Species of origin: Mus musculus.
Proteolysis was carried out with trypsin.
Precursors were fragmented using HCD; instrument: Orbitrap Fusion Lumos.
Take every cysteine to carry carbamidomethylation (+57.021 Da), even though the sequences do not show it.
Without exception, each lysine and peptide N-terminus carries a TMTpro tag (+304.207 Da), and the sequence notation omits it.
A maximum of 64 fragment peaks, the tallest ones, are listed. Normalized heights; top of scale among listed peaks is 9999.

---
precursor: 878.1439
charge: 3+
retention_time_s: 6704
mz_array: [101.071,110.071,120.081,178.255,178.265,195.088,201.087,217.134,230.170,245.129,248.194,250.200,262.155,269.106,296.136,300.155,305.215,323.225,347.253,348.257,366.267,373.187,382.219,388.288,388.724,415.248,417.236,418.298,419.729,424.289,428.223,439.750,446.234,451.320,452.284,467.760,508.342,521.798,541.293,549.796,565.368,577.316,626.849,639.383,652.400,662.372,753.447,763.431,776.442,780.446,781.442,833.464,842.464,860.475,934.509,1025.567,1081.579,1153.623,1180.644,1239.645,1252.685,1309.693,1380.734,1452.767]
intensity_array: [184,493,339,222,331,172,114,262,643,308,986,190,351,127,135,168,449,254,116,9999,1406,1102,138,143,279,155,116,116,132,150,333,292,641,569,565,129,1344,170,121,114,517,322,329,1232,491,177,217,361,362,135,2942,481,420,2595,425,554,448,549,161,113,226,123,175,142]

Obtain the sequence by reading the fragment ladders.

Precursor (3+) at m/z 878.1439: neutral mass 2631.410 Da.

Beginning at water plus a proton (19.018), read the y ions from the C-terminus:
y1 451.320: +432.302 = K(+304.21)
y2 508.342: +57.022 = G
y3 639.383: +131.041 = M
y4 776.442: +137.059 = H
y5 833.464: +57.022 = G
y6 934.509: +101.045 = T
y7 1081.579: +147.070 = F
y8 1180.644: +99.065 = V
y9 1309.693: +129.049 = E
y10 1380.734: +71.041 = A
What is left from the last y ion to MH+: 1251.68 = an unassigned stretch

b series, read from the N-terminus, starting from a proton (1.007):
b1 452.284: +451.277 = F with the terminal +304.21
b2 565.368: +113.084 = L/I
b3 652.400: +87.032 = S
b4 781.442: +129.042 = perhaps E
b6 1025.567: +244.125 = a mass that would fit F + P, or L/I + M
b7 1153.623: +128.056 = Q
b8 1252.685: +99.062 = V
b10 1452.767: +200.082 = a mass that would fit A + E

The steps fix FLS[129.042 Da][244.125 Da]QVAEVFTGHMGK, where a mass stands for residues that they leave open. Each L may be isoleucine.

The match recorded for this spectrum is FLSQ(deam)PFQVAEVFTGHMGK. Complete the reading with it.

129.042 = Q(deam) (calculated 129.043)
244.125 = PF (calculated 244.121)
The whole peptide comes to 2631.402 Da, against 2631.410 measured.

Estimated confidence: firm, 99%
Marked peaks:
immonium Q: 101.07
immonium H: 110.07
immonium F: 120.08
internal GH: 195.09
internal AE: 201.09
internal PF-28: 217.13
internal PF: 245.13
internal HM: 269.11
internal TGH: 296.14
internal VAE: 300.16
whole tag: 305.22
internal PFQ: 373.19
y4^2: 388.72
y5^2: 417.24
a1: 424.29
y1: 451.32
b1: 452.28
y6^2: 467.76
y2: 508.34
y7^2: 541.29
b2: 565.37
y3: 639.38
b3: 652.40
a4: 753.45
b4-18: 763.43
y4: 776.44
b4: 781.44
y5: 833.46
y6: 934.51
b6: 1025.57
y7: 1081.58
b7: 1153.62
y8: 1180.64
b8: 1252.69
y9: 1309.69
y10: 1380.73
b10: 1452.77